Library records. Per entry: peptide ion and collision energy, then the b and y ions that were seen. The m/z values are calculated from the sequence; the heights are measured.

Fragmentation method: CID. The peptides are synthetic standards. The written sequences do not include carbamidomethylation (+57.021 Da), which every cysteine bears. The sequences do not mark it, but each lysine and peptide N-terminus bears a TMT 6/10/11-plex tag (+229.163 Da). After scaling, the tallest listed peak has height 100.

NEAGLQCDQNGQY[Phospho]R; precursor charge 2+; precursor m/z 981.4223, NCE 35
344.21 10 b1
418.15 2 y2
473.26 23 b2
544.29 18 b3
546.21 2 y3
601.31 17 b4
603.23 10 y4
709.78 2 y11 2+
714.40 22 b5
717.27 10 y5
745.30 2 y12 2+
809.82 7 y13 2+
842.46 43 b6
845.33 5 y6
960.36 12 y7
1002.49 8 b7
1117.51 100 b8
1120.39 9 y8
1245.57 13 b9
1359.62 16 b10
1361.53 4 y10
1416.64 5 b11
1418.55 13 y11
1489.59 15 y12
1544.70 3 b12
1618.63 2 y13
1787.73 6 b13

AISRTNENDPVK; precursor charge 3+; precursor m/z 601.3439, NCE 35
376.28 5 y1
414.29 1 b2
501.32 5 b3
558.30 2 b8 2+
572.40 48 y3
573.30 18 y8 2+
615.82 100 b9 2+
713.88 2 b11 2+
751.41 1 y11 2+

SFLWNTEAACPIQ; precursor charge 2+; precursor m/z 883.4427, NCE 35
357.21 20 y3
464.27 2 b2
517.24 20 y4
577.35 6 b3
588.28 4 y5
659.32 9 y6
763.43 10 b4
788.36 3 y7
978.52 6 b6
1003.45 4 y9
1107.57 19 b7
1178.60 14 b8
1189.53 3 y10
1249.64 55 b9
1409.67 100 b10
1619.81 1 b12

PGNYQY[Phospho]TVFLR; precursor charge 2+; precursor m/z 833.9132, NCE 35
288.20 13 y2
318.20 4 y5 2+
327.22 4 b1
384.24 13 b2
435.27 30 y3
439.71 2 y6 2+
498.29 39 b3
503.74 2 y7 2+
534.34 18 y4
585.27 13 y8 2+
635.39 16 y5
642.29 5 y9 2+
661.35 35 b4
789.41 100 b5
878.42 29 y6
1006.48 10 y7
1032.44 23 b6
1133.49 20 b7
1169.54 48 y8
1232.56 44 b8
1283.58 18 y9
1340.60 17 y10
1379.62 53 b9
1492.71 67 b10

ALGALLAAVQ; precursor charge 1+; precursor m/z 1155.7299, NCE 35
414.29 3 b2
471.31 7 b3
542.35 17 b4
655.43 33 b5
768.52 48 b6
839.56 66 b7
910.59 100 b8
1009.66 83 b9

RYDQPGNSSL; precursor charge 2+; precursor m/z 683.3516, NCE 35
386.27 4 b1
445.24 2 b5 2+
473.75 3 b6 2+
530.77 17 b7 2+
549.33 2 b2
574.28 39 y6
617.80 12 b9 2+
664.36 100 b3
702.34 15 y7
792.42 28 b4
946.49 2 b6
1060.54 3 b7
1147.57 1 b8